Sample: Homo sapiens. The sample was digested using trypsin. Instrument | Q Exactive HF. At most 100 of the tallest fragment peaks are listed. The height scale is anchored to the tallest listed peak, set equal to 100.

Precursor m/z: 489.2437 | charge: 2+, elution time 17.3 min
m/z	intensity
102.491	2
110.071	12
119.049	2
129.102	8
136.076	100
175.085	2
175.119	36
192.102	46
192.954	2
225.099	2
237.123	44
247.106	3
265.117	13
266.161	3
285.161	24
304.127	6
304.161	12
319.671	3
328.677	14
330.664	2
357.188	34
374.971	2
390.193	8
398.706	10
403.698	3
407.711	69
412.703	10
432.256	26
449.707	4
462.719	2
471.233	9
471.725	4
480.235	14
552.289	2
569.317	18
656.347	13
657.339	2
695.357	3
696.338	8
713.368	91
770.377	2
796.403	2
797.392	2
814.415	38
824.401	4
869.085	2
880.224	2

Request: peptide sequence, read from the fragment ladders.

Precursor record: m/z 489.2437 | charge 2+ | neutral mass 976.473 Da.

The y ladder begins at 19.018 (water plus a proton) and is read from the C-terminus:
y1 175.119: +156.101 = R
y2 304.161: +129.042 = E
y3 432.256: +128.095 = K
y4 569.317: +137.061 = H
y5 656.347: +87.030 = S
y6 713.368: +57.021 = G
y7 814.415: +101.047 = T
From the last y ion to the whole peptide (MH+): 163.07 = Y

The sequence assigned to this spectrum is YTGSHKER, and its computed mass is 976.473 Da.

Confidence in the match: 0.99
Peak assignments: y1 (175.119), y2 (304.161), y3 (432.256), y4 (569.317), y4^2 (285.161), y5 (656.347), y5^2 (328.677), y6 (713.368), y6^2 (357.188), y7 (814.415), y7^2 (407.711), b2 (265.117), y4-NH3 (552.289), y5-H2O^2 (319.671), y6-H2O (695.357), y6-NH3 (696.338), y7-H2O (796.403), y7-NH3 (797.392), y7-H2O^2 (398.706), b2-H2O (247.106), b3-H2O (304.127), a2 (237.123), parent-H2O^2 (480.235), int(SH) (225.099), int(HK) (266.161), immonium H (110.071), immonium Y (136.076)